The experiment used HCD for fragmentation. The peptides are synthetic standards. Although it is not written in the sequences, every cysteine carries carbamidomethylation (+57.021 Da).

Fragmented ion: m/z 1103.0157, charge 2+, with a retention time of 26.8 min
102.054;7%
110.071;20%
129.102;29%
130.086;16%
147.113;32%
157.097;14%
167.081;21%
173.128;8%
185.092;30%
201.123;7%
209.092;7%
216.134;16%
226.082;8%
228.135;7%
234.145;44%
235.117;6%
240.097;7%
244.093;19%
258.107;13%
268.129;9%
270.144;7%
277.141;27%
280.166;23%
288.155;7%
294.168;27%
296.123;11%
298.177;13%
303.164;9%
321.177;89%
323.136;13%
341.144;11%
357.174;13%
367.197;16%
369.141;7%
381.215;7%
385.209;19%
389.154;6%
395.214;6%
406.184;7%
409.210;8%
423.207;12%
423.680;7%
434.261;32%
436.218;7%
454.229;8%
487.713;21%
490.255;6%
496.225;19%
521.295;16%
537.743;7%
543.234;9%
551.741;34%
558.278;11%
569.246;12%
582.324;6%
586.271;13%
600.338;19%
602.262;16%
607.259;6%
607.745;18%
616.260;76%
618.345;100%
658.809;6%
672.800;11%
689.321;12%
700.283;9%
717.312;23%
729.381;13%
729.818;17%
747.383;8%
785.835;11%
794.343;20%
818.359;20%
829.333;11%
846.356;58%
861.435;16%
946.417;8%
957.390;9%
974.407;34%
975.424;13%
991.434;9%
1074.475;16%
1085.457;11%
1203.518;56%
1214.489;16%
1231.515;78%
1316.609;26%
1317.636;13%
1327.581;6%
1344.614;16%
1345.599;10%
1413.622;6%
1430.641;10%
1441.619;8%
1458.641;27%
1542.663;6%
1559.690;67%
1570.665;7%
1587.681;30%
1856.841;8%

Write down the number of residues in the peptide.
It contains 18 residues.

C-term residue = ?
Lysine (K).

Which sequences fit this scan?
HREYMEQQEINEPSLSSK 99%

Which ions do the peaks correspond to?
y1 147.113, y2 234.145, y3 321.177, y4 434.261, y5 521.295, y6 618.345, y7 747.383, y8 861.435, b2 294.168, b3 423.207, b4 586.271, b5 717.312, b6 846.356, b7 974.407, b9 1231.515, b9^2 616.260, b10 1344.614, b10^2 672.800, b11 1458.641, b11^2 729.818, b12 1587.681, b12^2 794.343, y1-H2O 129.102, y1-NH3 130.086, y2-H2O 216.134, y3-H2O 303.164, y6-H2O 600.338, y7-H2O 729.381, b2-NH3 277.141, b3-NH3 406.184, b4-NH3 569.246, b5-NH3 700.283, b6-NH3 829.333, b7-NH3 957.390, b8-NH3 1085.457, b9-NH3 1214.489, b9-H2O^2 607.259, b9-NH3^2 607.745, b10-NH3 1327.581, b11-NH3 1441.619, b12-NH3 1570.665, b12-NH3^2 785.835, a3 395.214, a4 558.278, a5 689.321, a6 818.359, a7 946.417, a9 1203.518, a10 1316.609, a11 1430.641, a12 1559.690, internal PS-CO 157.097, internal PS-H2O 167.081, internal SL-CO 173.128, internal PS 185.092, internal SL 201.123, internal NE-H2O 226.082, internal IN 228.135, internal EQ-H2O 240.097, internal NE 244.093, internal EQ 258.107, internal SLS-H2O 270.144, internal PSL-H2O 280.166, internal SLS 288.155, internal PSL 298.177, internal NEP-H2O 323.136, internal NEP 341.144, internal EIN 357.174, internal PSLS 385.209, internal INEP 454.229, imm. E 102.054, imm. H 110.071

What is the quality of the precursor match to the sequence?
Referenced to the computed m/z of 1103.0157, the error is 0.0 ppm.

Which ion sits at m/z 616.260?
Identity of m/z 616.260: b9^2 - the first 9 residues (HREYMEQQE), charge 2+.

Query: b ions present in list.
b2, b3, b4, b5, b6, b7, b9, b10, b11 and b12.